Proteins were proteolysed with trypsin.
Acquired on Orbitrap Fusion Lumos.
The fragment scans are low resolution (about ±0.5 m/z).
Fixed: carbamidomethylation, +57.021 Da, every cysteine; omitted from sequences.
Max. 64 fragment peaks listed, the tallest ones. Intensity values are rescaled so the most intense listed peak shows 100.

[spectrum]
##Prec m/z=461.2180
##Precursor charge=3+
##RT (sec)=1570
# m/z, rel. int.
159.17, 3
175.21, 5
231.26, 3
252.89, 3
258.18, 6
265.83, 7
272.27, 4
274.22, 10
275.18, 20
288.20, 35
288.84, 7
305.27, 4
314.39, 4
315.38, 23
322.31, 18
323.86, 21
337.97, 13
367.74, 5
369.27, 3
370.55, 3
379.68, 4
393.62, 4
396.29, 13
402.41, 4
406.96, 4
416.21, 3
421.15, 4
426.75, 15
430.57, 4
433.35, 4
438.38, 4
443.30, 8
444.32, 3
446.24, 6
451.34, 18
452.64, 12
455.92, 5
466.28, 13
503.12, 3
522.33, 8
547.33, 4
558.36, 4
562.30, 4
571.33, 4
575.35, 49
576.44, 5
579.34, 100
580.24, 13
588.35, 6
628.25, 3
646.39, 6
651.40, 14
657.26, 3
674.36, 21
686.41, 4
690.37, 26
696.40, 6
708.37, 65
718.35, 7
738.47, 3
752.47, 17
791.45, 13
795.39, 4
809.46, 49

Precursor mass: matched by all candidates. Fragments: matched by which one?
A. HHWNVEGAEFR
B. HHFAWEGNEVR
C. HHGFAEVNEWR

(A)

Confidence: 99%
What each peak is: 579.34 y5; 708.37 y6; 575.35 b4; 288.20 b4^2; 690.37 y6-H2O; 674.36 b5; 275.18 b2; 451.34 y3; 322.31 y2; 337.97 b5^2; 580.24 y5 iso1; 466.28 b8^2; 522.33 y4; 443.30 b3-H2O; 175.21 y1; 576.44 b4 iso1; 402.41 b6^2; 159.17 imm(W); 444.32 b3-H2O iso1